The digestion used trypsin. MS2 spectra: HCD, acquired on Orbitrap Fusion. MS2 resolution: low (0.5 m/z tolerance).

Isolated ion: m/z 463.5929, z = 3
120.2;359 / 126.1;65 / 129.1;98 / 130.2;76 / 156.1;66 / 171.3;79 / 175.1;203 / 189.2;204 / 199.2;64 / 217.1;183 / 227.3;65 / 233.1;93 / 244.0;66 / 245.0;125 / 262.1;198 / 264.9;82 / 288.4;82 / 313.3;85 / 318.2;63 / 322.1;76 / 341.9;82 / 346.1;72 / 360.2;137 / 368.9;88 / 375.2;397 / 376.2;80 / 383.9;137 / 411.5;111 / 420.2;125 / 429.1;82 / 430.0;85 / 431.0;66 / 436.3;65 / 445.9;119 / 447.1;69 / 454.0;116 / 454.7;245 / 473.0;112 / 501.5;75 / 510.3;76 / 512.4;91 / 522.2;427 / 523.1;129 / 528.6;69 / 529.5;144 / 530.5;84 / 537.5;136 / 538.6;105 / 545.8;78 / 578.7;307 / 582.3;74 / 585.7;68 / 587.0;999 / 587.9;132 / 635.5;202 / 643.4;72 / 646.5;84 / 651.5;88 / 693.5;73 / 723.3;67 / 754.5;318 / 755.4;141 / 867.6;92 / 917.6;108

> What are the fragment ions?
y1 +R 175.1 | y2 +S 262.1 | y3 +L 375.2 | y4 +F 522.2 | y5 +I 635.5 | y5^2 318.2 | y8 +GPQ 917.6 | y9^2 +R 537.5 | y10^2 +V 587.0 | y11^2 +E 651.5 | b2 +SE 217.1 | b5 +VRG 529.5 | b7 +PQ 754.5 | b8 +I 867.6 | b2-H2O 199.2 | b7-H2O^2 368.9 | a2 189.2 | F immonium 120.2 | y3 M+1 376.2 | y4 M+1 523.1 | b7 M+1 755.4

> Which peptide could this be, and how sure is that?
{"SEVRGPQIFLSR": "secure, 99%"}